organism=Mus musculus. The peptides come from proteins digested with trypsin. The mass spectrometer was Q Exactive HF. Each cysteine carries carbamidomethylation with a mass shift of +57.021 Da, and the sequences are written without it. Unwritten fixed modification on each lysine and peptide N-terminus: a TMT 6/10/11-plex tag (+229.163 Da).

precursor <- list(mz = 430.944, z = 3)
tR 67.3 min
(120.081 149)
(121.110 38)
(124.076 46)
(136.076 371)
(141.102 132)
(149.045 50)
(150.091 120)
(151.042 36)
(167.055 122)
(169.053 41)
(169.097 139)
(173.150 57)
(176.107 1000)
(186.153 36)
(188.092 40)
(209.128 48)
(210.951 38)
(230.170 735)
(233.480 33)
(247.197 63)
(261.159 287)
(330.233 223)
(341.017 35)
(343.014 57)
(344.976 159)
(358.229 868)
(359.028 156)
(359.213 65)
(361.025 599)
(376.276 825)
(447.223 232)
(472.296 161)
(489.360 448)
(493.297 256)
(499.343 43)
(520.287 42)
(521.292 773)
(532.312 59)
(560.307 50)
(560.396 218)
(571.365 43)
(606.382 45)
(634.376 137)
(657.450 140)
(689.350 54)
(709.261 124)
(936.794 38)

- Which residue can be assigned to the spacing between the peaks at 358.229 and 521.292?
  The difference is 163.063, which corresponds to tyrosine (Y), residue mass 163.063.

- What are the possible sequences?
  QYLPALK, probability 0.99

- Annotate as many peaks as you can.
  imm Y 136.076; internal PA-CO 141.102; internal PA 169.097; whole tag 230.170; a1 330.233; b1 358.229; y1 376.276; y2 489.360; a2 493.297; b2 521.292; y3 560.396; a3 606.382; b3 634.376; y4 657.450

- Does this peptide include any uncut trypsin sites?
  None were missed.

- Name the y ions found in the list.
  y1, y2, y3 and y4.

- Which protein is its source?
  Fibrinogen alpha chain (Fga, E9PV24), residues 220 to 226 (not unique: other genes encoding it, 1).

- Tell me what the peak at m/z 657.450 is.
  The ion y4 accounts for m/z 657.450: the last 4 residues (PALK), charge 1+.